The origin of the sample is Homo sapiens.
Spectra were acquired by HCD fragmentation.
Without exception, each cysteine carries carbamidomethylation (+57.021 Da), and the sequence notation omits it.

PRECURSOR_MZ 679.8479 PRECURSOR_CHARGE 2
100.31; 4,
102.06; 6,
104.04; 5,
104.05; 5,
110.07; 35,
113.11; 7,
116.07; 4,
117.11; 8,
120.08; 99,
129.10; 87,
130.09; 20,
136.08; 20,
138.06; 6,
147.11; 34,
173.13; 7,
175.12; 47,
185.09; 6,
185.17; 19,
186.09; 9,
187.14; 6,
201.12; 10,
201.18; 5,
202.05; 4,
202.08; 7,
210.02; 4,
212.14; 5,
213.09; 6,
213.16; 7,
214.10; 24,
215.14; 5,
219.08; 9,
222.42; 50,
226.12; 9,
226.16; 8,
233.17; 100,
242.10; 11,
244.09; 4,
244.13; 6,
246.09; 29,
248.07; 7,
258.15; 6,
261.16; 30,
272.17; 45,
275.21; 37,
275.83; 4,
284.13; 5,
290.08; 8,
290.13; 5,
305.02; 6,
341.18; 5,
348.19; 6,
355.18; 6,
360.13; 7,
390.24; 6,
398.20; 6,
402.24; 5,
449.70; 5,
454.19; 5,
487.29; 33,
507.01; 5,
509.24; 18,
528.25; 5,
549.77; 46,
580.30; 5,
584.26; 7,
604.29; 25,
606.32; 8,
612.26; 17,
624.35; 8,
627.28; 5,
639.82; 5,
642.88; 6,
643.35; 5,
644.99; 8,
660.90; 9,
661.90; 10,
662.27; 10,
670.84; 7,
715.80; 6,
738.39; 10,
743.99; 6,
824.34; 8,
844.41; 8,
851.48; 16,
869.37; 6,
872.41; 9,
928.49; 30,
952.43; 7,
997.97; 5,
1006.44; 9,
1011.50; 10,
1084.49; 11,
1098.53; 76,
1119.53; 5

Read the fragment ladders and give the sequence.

The uncharged mass of the precursor at m/z 679.8479 (2+) is 1357.681 Da.

y ions in order from the C-terminus, measured from water plus a proton (19.018):
y1 147.11: +128.09 = K
y2 275.21: +128.10 = K
y3 390.24: +115.03 = D
y4 487.29: +97.05 = P
y5 624.35: +137.06 = H
y6 738.39: +114.04 = N
y7 851.48: +113.09 = L/I
y8 1011.50: +160.02 = C(+57.02)
y9 1098.53: +87.03 = S
Final y -> MH+: 260.16 = a gap that may be F + L/I (this step gives no order)

b series (read from the N-terminus; start 1.007, a proton):
b2 261.16: +260.15 = a gap that may be F + L/I (this step gives no order)
b3 348.19: +87.03 = S
b? 872.41: +524.22 = a gap (residues unknown)
b? 1084.49: +212.08 = a gap that may be D + P (this step gives no order)
MH+ less water exceeds the last b ion by 256.19, corresponding to maybe K + K

These steps get as far as [260.15 Da]SCLNHPDKK, leaving the gaps open. Mass does not tell L from I, so L stands for either.

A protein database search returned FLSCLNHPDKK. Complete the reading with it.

260.15: FL, 260.152 by calculation
The peptide's calculated mass is 1357.681 Da.

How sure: 99%
Peak annotations:
Imm-H	110.07
Imm-F	120.08
y1-H2O	129.10
y1-NH3	130.09
y1	147.11
int LS-CO	173.13
int PD-CO	185.09
int LS	201.12
int PD	213.09
a2	233.17
int DK	244.13
int SC	248.07
b2	261.16
y2	275.21
int PDK	341.18
b3	348.19
y3	390.24
y4	487.29
y9++	549.77
y10++	606.32
y5	624.35
precursor-H2O++	670.84
y6	738.39
a7	844.41
y7	851.48
b7	872.41
b8-NH3	952.43
y8	1011.50
b9	1084.49
y9	1098.53